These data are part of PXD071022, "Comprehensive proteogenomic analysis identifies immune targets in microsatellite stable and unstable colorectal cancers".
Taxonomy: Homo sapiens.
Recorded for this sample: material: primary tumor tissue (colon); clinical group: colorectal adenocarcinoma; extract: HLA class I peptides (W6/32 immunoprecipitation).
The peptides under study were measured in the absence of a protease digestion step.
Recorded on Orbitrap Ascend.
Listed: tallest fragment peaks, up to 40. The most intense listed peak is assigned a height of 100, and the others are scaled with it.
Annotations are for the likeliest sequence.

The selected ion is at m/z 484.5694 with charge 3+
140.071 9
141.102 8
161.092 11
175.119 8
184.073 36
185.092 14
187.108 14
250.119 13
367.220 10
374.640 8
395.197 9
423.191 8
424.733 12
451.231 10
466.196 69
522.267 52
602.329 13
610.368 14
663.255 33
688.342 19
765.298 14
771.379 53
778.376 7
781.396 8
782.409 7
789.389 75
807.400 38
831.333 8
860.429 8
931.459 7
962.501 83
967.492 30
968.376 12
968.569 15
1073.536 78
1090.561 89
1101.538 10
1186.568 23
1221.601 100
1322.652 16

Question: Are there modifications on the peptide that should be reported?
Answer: The answer is no.

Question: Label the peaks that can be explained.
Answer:
- y10, 1221.601
- y9, 1090.561
- y8, 962.501
- y9-NH3, 1073.536
- y11, 1322.652
- y7 2+, 424.733
- y6 2+, 367.220
- y1, 175.119

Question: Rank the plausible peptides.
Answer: ETMQNDRTTISR
Estimated confidence: very strong
Not ruled out: none

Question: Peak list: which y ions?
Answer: y1, y6, y7, y8, y9, y10 and y11.

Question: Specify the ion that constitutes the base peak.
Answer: Identity of m/z 1221.601: y10 - the last 10 residues (MQNDRTTISR), charge 1+.